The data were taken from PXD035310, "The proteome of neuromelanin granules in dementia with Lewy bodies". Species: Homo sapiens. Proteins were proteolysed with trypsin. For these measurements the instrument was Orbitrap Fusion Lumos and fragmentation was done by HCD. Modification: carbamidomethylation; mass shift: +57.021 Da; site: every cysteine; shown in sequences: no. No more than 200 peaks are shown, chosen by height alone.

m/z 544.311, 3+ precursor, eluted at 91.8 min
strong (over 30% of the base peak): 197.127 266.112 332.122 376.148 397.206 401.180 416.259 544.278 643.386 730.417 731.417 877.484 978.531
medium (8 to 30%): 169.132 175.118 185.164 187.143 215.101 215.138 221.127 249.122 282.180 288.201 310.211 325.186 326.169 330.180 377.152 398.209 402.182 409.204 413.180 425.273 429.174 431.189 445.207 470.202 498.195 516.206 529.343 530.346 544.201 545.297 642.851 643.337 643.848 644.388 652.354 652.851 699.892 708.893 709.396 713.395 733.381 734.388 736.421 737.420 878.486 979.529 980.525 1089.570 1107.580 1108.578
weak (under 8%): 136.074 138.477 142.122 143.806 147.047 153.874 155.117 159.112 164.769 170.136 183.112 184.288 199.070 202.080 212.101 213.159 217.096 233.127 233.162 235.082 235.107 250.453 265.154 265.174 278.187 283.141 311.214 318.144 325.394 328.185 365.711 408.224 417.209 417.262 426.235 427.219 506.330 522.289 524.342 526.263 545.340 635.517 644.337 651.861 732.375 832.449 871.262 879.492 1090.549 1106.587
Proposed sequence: ITIPVQ[Deamidated]TFSNLQIR
Estimated probability: 99%
Other candidates: none in contention
PTMs: deamidation on Q6 | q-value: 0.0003 | Source protein: Glial fibrillary acidic protein (GFAP, P14136) | Position in protein: 377-390 | Residues the ladder does not order: I1-T2
Peak labels: 175.118 (y1 +R) | 288.201 (y2 +I) | 416.259 (y3 +Q) | 529.343 (y4 +L) | 265.174 (y4²⁺) | 643.386 (y5 +N) | 730.417 (y6 +S) | 365.711 (y6²⁺) | 877.484 (y7 +F) | 978.531 (y8 +T) | 1107.580 (y9 +Q[Deamidated]) | 652.354 (y11²⁺ +PV) | 708.893 (y12²⁺ +I) | 215.138 (b2 +IT) | 425.273 (b4 +IP) | 524.342 (b5 +V) | 713.395 (y6-NH3) | 1089.570 (y9-H2O) | 1090.549 (y9-NH3) | 699.892 (y12-H2O²⁺) | 197.127 (b2-H2O) | 310.211 (b3-H2O) | 506.330 (b5-H2O) | 736.421 (b7-H2O) | 187.143 (a2) | 202.080 (int(SN)) | 217.096 (int(FS-H2O)) | 221.127 (int(TF-CO)) | 235.107 (int(FS)) | 249.122 (int(TF)) | 326.169 (int(PVQ[Deamidated])) | 427.219 (int(PVQ[Deamidated]T)) | 311.214 (b3-H2O M+1) | 417.262 (y3 M+1) | 530.346 (y4 M+1) | 644.388 (y5 M+1) | 652.851 (y11²⁺ M+1) | 709.396 (y12²⁺ M+1) | 731.417 (y6 M+1) | 737.420 (b7-H2O M+1) | 878.486 (y7 M+1) | 879.492 (y7 M+2) | 979.529 (y8 M+1) | 980.525 (y8 M+2) | 1108.578 (y9 M+1)